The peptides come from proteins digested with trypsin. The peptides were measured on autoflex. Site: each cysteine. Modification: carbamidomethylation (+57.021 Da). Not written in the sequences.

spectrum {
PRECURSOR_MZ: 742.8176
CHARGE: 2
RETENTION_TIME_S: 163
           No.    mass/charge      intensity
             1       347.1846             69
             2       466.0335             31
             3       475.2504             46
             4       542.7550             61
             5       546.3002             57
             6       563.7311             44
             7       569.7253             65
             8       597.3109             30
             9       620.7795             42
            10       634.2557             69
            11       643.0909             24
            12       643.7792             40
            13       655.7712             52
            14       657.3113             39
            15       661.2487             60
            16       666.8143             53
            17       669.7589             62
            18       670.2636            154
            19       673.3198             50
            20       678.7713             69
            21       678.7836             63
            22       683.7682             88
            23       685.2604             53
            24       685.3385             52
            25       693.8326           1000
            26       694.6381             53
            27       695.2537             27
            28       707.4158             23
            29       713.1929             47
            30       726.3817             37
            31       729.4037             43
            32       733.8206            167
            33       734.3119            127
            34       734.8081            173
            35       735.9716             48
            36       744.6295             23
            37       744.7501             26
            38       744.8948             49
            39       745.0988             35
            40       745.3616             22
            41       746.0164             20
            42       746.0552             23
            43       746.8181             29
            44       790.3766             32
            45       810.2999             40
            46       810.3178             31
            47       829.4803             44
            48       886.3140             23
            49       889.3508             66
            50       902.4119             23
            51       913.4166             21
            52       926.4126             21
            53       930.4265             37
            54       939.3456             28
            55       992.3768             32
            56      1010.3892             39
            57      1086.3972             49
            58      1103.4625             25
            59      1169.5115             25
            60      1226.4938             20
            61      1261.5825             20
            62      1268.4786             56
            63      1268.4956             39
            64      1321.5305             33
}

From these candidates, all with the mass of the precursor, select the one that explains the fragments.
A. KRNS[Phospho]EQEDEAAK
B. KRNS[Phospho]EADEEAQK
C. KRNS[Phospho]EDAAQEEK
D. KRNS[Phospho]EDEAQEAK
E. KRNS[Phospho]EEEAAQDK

D fits best. Matched b and y ions: 4 for A, 5 for B, 4 for C, 9 for D and 3 for E.

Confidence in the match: 99%
Assigned peaks: y4+ (475.2504); b9++ (569.7253); b5-H3PO4+ (597.3109); b11-H3PO4++ (620.7795); b10++ (634.2557); y6-H2O+ (657.3113); b11-NH3++ (661.2487); b11++ (669.7589); y11-NH3++ (670.2636); y11++ (678.7713); p-H3PO4++ (693.8326); p-H2O++ (733.8206); p-NH3++ (734.3119); p-NH3++ isotope (734.8081); b6+ (810.3178); b7+ (939.3456); b8-H2O+ (992.3768); b8+ (1010.3892); y9+ (1086.3972); b10-H3PO4+ (1169.5115)